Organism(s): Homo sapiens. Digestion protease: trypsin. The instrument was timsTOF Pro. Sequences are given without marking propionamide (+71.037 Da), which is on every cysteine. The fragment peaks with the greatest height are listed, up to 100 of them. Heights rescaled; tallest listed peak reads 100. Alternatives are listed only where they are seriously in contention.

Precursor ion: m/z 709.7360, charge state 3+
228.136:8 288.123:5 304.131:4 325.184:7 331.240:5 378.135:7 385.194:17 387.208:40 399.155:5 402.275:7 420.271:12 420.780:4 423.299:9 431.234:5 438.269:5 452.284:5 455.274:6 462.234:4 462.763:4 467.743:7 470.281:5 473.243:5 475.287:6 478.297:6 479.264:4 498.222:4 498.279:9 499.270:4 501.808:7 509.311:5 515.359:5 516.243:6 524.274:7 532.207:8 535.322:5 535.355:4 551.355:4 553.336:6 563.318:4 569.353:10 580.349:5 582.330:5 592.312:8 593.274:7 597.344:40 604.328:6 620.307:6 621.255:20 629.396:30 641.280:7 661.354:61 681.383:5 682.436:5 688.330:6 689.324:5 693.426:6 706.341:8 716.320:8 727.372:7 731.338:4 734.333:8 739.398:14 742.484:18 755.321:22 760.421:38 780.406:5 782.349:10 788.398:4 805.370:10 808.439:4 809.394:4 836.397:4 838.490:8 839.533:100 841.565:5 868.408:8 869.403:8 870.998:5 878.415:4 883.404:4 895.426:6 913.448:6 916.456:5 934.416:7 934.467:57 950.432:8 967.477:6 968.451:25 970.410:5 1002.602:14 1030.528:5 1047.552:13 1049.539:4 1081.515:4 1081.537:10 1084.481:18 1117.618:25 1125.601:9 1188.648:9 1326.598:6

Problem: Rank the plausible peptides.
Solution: VLCPIIQTADYPINLAAIK (very strong, 99%)

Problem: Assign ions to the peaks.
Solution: 331.240 y3 | 385.194 int LCP | 387.208 b3 | 402.275 y4 | 420.271 y8^2+ | 438.269 int PINL | 498.279 int LCPI | 501.808 y9^2+ | 509.311 int PINLA | 515.359 y5 | 553.336 int PIIQT | 569.353 a5 | 580.349 int PINLAA | 597.344 b5 | 629.396 y6 | 742.484 y7 | 838.490 b7 | 839.533 y8 | 870.998 y16^2+ | 1002.602 y9 | 1117.618 y10 | 1125.601 b10 | 1188.648 y11
Probably mixed in: SVTQGFSFNILCVGETGIGK/3 at m/z 710.03, with 475.287 y5 | 604.328 y6 | 620.307 b6 | 661.354 y7 | 760.421 y8 | 934.467 y9 | 968.451 b9 | 1047.552 y10 | 1081.537 b10